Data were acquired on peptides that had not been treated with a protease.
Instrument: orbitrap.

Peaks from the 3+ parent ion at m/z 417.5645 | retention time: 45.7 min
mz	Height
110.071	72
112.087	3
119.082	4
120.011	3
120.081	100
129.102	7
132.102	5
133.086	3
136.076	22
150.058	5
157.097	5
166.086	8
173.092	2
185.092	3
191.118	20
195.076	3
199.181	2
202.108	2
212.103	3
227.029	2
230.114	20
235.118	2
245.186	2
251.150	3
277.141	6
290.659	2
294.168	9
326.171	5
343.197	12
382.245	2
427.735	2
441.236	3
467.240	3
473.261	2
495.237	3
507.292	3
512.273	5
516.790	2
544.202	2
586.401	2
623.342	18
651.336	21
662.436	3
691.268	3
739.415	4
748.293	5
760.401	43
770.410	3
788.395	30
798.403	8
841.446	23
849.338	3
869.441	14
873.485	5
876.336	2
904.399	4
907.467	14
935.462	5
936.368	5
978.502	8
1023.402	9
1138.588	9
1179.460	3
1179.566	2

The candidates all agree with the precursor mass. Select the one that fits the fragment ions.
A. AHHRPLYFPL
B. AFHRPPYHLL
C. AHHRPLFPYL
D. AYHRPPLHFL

Option: B; peptide: AFHRPPYHLL. The matched b and y ions number 1 for A, 7 for B, 1 for C and 1 for D.

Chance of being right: 0.99
Peak assignments:
- 110.071: imm. H
- 112.087: imm. R-NH3
- 120.081: imm. F
- 132.102: y1
- 136.076: imm. Y
- 191.118: a2
- 245.186: y2
- 251.150: int(HL)
- 294.168: int(HR)
- 382.245: y3
- 441.236: int(FHR)
- 495.237: int(PPYH)
- 512.273: b4
- 516.790: y8++
- 739.415: y6
- 841.446: a7
- 869.441: b7